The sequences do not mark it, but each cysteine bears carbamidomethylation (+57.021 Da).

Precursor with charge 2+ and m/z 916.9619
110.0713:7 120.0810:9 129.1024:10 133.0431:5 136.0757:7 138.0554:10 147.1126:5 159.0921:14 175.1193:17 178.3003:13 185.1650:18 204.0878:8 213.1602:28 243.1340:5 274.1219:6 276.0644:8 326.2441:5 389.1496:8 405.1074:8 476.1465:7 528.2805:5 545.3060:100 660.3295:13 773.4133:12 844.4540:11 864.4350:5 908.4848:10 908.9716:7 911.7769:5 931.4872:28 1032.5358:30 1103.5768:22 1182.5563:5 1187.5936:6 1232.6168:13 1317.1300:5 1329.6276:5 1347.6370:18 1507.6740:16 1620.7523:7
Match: VLLCDEATSALDPATTR
Conf.: 99%
Close rivals: none found
Modified residues: only the fixed ones
Molecular formula: C76H129N21O29S
Calculated monoisotopic mass: 1831.8986 Da
Precursor error: +5.8 ppm
Cleavages seen: 12 of 16
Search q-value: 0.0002
Measured neutral mass: 1831.909 Da
Fragment assignments: {"175.1193": "y1", "545.3060": "y5", "660.3295": "y6", "773.4133": "y7", "844.4540": "y8", "931.4872": "y9", "1032.5358": "y10", "1103.5768": "y11", "1232.6168": "y12", "1347.6370": "y13", "1507.6740": "y14", "1620.7523": "y15", "213.1602": "b2", "326.2441": "b3", "528.2805": "y5-17", "1329.6276": "y13-18", "185.1650": "a2", "274.1219": "internal LC", "276.0644": "internal CD", "389.1496": "internal LCD", "405.1074": "internal CDE", "476.1465": "internal CDEA", "133.0431": "immonium C(cam)"}

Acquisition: Protease used: trypsin. How were the spectra acquired? On Orbitrap Fusion Lumos, using HCD.